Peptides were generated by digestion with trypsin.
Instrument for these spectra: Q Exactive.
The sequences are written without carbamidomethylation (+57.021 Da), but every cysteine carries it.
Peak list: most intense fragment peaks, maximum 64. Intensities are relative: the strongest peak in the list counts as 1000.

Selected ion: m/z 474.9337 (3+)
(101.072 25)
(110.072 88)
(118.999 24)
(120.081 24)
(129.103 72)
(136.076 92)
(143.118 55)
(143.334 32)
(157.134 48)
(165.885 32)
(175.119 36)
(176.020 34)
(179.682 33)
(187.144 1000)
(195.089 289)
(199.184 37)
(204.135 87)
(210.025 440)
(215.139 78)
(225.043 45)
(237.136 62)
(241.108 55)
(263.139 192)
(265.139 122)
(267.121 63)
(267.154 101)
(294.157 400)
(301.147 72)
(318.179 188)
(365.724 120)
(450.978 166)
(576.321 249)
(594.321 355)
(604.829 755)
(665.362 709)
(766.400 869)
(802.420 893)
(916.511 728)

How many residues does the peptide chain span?
Peptide length = 13 residues.

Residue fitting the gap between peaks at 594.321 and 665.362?
Difference 71.041, in line with alanine (A) (residue mass 71.037).

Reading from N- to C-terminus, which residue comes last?
K, lysine.

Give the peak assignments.
mz,ion
204.14,y2
318.18,y3
594.32,y5
665.36,y6
802.42,y7
576.32,y10^2
604.83,y11^2
215.14,b2
129.10,y1-H2O
301.15,y3-NH3
187.14,a2
195.09,GH internal
237.14,HV internal
294.16,GHV internal
110.07,H immonium
136.08,Y immonium

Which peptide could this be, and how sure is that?
TLGHVLHAYINGK [firm, 99%]